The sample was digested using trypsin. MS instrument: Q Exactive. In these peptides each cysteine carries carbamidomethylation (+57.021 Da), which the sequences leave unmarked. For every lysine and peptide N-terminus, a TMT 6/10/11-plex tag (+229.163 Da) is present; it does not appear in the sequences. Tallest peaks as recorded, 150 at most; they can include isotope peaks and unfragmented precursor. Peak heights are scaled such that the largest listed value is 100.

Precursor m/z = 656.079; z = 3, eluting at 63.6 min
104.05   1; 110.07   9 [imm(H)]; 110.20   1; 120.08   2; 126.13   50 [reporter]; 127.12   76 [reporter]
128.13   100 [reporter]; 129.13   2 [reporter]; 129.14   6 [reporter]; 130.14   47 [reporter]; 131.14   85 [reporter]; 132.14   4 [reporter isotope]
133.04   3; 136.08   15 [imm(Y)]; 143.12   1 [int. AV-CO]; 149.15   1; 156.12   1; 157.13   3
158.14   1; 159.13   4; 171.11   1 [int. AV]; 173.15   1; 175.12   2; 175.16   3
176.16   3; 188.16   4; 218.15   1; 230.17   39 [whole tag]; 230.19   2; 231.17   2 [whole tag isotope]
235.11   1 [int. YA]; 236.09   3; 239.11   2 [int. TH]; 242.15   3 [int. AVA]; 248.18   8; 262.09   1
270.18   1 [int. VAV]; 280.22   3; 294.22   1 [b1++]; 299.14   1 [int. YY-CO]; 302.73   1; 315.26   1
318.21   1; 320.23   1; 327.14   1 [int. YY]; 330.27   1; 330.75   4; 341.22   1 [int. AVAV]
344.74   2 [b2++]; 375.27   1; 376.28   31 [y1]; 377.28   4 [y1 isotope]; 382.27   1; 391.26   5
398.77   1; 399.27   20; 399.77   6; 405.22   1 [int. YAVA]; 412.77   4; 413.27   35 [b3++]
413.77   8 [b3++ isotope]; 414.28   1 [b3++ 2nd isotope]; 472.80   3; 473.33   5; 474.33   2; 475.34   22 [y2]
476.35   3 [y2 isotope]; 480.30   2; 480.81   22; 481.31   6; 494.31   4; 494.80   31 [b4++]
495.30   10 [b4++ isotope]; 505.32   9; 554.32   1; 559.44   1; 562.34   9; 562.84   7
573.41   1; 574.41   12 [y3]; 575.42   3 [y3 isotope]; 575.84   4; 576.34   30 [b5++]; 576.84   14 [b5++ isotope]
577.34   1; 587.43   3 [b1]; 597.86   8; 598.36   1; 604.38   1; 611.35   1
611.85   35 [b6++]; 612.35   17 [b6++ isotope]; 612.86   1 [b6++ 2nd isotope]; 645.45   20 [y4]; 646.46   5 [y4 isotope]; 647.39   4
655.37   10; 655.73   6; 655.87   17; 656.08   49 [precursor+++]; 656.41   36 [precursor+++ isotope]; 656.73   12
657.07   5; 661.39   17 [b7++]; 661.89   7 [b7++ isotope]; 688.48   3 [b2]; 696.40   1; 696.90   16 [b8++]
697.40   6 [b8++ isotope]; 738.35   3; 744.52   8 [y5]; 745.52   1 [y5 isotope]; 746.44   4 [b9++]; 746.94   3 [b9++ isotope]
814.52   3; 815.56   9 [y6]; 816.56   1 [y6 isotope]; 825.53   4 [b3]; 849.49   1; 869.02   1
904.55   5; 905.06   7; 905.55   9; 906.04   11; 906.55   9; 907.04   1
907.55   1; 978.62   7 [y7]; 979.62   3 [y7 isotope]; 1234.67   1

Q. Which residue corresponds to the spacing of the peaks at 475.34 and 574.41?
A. The peaks are 99.07 apart, matching valine (V) with residue mass 99.07.

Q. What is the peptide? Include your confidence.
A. KTHYYAVAVVK (99%)

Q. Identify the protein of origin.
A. Serotransferrin (TF, A0ABI7XZV6), residues 111 to 121.

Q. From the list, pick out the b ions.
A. b1, b2, b3, b4, b5, b6, b7, b8 and b9.

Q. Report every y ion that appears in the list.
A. y1, y2, y3, y4, y5, y6 and y7.

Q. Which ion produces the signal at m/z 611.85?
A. Peak at m/z 611.85, assigned b6++: the first 6 residues (KTHYYA), charge 2+.